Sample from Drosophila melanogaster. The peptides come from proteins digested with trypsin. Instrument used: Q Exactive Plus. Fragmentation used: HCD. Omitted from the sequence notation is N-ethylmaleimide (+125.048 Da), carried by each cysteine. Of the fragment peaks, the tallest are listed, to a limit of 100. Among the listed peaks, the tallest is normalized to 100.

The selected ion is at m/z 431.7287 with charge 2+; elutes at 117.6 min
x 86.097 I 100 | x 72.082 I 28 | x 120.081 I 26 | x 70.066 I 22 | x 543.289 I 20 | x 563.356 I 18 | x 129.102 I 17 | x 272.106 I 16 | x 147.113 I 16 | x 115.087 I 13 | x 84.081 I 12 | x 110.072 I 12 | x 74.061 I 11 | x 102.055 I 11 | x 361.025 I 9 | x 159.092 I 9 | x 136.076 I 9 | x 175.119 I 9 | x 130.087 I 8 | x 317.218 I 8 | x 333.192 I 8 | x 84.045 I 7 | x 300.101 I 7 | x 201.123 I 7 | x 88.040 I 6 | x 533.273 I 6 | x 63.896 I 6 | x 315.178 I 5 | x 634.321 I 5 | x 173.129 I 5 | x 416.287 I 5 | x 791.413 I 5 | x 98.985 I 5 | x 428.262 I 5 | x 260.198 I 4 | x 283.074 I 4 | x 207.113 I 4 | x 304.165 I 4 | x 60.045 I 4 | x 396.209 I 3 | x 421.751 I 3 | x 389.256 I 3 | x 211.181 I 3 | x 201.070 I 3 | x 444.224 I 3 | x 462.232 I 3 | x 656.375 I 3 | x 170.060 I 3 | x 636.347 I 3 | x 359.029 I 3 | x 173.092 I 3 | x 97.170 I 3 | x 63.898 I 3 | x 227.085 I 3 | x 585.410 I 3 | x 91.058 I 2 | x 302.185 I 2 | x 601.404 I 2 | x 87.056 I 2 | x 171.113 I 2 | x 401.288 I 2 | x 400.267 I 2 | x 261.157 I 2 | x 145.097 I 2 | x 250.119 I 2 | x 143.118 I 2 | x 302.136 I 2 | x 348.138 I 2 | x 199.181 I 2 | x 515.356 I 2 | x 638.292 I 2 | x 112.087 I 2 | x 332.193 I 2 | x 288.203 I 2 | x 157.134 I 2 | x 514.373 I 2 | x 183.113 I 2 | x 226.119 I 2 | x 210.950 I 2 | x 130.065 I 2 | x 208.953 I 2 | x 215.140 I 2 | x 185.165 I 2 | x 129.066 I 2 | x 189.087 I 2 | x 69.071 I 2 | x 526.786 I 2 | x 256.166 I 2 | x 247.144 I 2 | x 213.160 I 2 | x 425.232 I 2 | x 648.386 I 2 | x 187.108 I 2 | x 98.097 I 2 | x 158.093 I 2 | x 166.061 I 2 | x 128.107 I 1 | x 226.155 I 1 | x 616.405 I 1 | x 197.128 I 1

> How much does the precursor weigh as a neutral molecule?
861.443 Da; that is (m/z − 1.00728) times 2.

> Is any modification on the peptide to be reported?
Nope.

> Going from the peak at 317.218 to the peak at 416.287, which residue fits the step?
gap=99.069; residue=valine (V); residue mass=99.068

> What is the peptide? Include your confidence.
1. ACFVGIK [secure]

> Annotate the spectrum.
86.10,imm L/I
72.08,imm V
120.08,imm F
563.36,y(5)
129.10,y(1)-H2O
272.11,a(2)
147.11,y(1)
84.08,imm K-NH3
130.09,y(1)-NH3
317.22,y(3)
300.10,b(2)
416.29,y(4)
791.41,y(6)
260.20,y(2)
304.17,internal-FVG
396.21,y(6)++
171.11,internal-GI
143.12,internal-GI-CO
247.14,internal-FV

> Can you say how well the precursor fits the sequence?
theoretical_mz=431.7282; error=+1.1 ppm.

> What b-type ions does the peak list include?
b2.

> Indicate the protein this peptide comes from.
Proteasome-associated protein ECM29 homolog (CG8858, Q9V677), residues 1428 to 1434.

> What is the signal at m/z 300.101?
Peak m/z 300.101 -> b(2): the first 2 residues (AC), charge 1+.